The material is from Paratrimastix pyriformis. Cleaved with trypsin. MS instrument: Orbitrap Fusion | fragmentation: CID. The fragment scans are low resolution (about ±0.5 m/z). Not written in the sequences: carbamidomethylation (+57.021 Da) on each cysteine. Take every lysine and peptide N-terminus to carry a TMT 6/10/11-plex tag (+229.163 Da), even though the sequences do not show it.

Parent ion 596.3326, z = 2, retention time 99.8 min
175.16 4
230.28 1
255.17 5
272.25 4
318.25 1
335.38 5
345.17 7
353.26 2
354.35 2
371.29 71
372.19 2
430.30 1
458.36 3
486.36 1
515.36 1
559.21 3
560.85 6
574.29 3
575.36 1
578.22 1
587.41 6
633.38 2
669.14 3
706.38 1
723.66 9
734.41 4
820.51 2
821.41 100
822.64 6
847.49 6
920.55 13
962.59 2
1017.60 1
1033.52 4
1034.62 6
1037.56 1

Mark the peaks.
y1 = 175.16; y2-NH3 = 255.17; y2 = 272.25; b1 = 345.17; y3-H2O = 353.26; y3 = 371.29; y3 13C = 372.19; a2 = 430.30; b2 = 458.36; parent-H2O^2 = 587.41; y6 = 734.41; b5 = 821.41; y7 = 847.49; b6 = 920.55; b7 = 1017.60

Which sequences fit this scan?
DITFDVPR (very high)

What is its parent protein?
Multidrug resistance-associated protein 9 (PAPYR_10081, A0ABQ8U9G3), residues 457 to 464.

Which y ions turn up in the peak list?
y1, y2, y3, y6 and y7.

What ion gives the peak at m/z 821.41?
m/z 821.41: b5, the first 5 residues (DITFD), charge 1+.